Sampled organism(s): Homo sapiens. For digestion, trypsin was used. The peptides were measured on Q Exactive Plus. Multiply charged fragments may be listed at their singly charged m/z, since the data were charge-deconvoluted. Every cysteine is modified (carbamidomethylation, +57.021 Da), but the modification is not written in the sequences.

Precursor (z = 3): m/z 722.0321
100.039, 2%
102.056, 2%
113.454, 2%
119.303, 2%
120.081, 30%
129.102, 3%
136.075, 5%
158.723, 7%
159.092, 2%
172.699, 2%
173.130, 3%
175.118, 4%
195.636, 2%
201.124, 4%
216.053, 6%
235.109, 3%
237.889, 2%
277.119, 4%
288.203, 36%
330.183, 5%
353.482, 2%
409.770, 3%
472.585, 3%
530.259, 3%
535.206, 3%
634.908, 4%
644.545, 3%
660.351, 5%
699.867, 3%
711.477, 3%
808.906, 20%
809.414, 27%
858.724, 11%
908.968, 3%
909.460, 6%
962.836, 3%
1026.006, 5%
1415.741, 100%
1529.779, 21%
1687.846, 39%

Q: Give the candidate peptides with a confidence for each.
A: LSFEASNPPFDVGRPFDLR [very strong, 99%]

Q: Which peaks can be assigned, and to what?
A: immonium E 102.056, immonium F 120.081, a2+ 173.130, y1+ 175.118, b2+ 201.124, int. SF 235.109, int. FE 277.119, y2+ 288.203, b3-H2O+ 330.183, b5-H2O+ 530.259, y12-NH3++ 699.867, y14++ 808.906, y14++ M+1 809.414, y16++ 908.968, y18++ 1026.006, y12+ 1415.741, y13+ 1529.779, y15+ 1687.846